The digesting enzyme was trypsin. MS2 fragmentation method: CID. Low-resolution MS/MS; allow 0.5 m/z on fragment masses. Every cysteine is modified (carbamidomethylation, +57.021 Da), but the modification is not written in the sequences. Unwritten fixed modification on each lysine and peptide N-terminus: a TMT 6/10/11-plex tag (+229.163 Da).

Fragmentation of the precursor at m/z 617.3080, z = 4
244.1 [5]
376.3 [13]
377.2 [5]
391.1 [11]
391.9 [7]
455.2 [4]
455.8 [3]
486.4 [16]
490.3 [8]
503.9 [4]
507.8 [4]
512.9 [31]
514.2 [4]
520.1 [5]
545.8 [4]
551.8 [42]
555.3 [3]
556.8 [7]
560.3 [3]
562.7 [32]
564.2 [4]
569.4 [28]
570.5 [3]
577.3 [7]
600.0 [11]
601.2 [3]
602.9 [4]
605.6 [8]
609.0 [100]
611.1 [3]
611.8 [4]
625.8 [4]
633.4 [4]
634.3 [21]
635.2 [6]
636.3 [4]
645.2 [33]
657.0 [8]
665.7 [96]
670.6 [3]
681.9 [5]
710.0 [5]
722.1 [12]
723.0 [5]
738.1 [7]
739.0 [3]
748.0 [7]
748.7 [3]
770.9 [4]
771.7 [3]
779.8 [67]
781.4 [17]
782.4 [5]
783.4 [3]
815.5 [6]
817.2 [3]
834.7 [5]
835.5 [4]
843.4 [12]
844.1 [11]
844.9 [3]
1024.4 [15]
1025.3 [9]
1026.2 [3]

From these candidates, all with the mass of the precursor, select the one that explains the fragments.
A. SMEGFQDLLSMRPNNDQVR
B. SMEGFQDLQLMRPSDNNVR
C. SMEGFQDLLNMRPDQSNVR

C: SMEGFQDLLNMRPDQSNVR. Matches (b and y ions) = 13 for A, 12 for B and 16 for C.

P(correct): 99%
Fragment ions:
b5++ 391.1
y8++ 486.4
b7++ 512.9
y9++ 551.8
y14+++ 562.7
b8++ 569.4
b3 577.3
y10-H2O++ 600.0
y10++ 609.0
b4 634.3
b4 M+1 635.2
y11++ 665.7
y12++ 722.1
y13++ 779.8
b5 781.4
b5 M+1 782.4
y7 815.5
y14++ 843.4
b7 1024.4
b7 M+1 1025.3